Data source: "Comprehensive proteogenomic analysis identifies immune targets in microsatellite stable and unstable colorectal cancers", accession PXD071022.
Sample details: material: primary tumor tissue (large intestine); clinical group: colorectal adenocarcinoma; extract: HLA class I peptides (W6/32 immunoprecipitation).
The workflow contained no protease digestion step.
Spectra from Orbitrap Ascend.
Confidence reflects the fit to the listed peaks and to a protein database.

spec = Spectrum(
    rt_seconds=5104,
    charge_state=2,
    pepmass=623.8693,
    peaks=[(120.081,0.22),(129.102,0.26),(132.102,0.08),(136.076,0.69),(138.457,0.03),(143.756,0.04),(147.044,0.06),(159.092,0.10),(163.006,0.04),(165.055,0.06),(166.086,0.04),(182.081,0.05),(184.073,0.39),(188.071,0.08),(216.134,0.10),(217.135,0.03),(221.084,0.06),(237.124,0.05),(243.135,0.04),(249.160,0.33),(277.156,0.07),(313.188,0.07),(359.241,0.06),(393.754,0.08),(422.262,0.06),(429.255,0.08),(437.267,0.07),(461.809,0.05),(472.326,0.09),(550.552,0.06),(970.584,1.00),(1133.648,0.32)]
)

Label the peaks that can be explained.
y1 at 132.102 | y3 at 359.241 | y4 at 472.326 | y6²⁺ at 393.754 | y7²⁺ at 437.267 | y8 at 970.584 | y9 at 1133.648 | b2 at 277.156 | a2 at 249.160 | int SK at 216.134 | int PSK at 313.188 | immonium Y at 136.076 | immonium W at 159.092

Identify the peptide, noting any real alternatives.
IYPSKWIARL, 0.99

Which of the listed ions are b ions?
b2.

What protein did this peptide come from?
Tuberin (TSC2, P49815), residues 1735 to 1744.